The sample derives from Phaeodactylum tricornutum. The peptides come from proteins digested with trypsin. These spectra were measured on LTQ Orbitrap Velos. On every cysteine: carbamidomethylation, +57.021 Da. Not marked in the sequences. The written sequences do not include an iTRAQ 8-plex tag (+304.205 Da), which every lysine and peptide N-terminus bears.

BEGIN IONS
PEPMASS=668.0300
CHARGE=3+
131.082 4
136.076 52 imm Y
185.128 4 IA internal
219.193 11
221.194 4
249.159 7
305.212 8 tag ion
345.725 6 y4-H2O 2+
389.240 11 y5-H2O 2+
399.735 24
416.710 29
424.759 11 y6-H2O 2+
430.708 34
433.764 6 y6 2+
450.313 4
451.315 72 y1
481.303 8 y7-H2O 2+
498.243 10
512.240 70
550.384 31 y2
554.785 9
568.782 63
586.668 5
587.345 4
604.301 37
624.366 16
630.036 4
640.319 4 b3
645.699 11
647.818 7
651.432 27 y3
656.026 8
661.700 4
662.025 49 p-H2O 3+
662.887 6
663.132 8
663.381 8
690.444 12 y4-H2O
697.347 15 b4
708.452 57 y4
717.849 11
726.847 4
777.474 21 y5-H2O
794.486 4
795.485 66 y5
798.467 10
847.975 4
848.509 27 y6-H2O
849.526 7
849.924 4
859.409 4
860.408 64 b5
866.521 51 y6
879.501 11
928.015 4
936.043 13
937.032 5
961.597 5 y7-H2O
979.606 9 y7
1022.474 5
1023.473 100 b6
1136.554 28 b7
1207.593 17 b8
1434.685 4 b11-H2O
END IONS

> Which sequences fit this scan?
STM[Oxidation]GYYIASGTVK, confident

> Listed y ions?
y1, y2, y3, y4, y5, y6 and y7.

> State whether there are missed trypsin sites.
The peptide contains none.